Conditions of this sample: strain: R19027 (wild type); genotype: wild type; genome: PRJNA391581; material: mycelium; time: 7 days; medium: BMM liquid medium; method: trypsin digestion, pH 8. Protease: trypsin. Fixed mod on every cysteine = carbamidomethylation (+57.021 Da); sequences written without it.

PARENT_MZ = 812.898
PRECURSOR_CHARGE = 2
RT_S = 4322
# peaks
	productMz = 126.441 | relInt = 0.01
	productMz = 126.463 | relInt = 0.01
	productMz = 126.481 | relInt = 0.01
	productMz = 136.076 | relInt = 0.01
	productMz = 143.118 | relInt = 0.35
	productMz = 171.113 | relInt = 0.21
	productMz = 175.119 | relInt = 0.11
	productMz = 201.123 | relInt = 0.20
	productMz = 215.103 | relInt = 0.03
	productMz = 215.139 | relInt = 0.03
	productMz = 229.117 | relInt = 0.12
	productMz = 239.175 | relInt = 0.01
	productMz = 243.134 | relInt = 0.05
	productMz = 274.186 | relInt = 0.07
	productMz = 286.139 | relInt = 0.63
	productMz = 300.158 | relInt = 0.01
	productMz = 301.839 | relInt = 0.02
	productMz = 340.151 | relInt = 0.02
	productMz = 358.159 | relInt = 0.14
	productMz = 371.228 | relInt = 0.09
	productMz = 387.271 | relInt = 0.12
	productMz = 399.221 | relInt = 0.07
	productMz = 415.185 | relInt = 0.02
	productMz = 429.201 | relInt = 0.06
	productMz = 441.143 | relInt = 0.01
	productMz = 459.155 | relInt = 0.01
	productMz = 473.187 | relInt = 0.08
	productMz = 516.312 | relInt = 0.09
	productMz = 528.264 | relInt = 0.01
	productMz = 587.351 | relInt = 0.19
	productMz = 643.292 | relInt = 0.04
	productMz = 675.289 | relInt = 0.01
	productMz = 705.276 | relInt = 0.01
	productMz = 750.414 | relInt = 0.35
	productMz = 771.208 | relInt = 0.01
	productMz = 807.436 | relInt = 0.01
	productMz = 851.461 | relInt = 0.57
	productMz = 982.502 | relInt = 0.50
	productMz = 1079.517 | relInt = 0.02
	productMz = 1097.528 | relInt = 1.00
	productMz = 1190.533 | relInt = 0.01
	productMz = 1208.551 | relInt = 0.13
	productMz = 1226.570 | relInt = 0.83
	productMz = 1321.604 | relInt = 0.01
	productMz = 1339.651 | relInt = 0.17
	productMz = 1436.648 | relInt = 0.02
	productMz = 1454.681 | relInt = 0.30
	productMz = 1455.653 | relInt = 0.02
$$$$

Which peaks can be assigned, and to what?
136.076 (imm Y), 143.118 (a2+), 171.113 (b2+), 175.119 (y1+), 201.123 (int. DL-CO), 215.103 (int. VD), 215.139 (int. LE-CO), 229.117 (int. DL), 243.134 (int. LE), 274.186 (y2+), 286.139 (b3+), 340.151 (int. DLE-H2O), 358.159 (int. DLE), 371.228 (a4+), 387.271 (y3+), 399.221 (b4+), 473.187 (int. DLED), 516.312 (y4+), 528.264 (b5+), 587.351 (y5+), 643.292 (b6+), 750.414 (y6+), 851.461 (y7+), 982.502 (y8+), 1079.517 (y9-H2O+), 1097.528 (y9+), 1208.551 (y10-H2O+), 1226.570 (y10+), 1339.651 (y11+), 1454.681 (y12+)

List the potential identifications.
AVDLEDMTYAEIVR
Estimated confidence: almost certain, 99%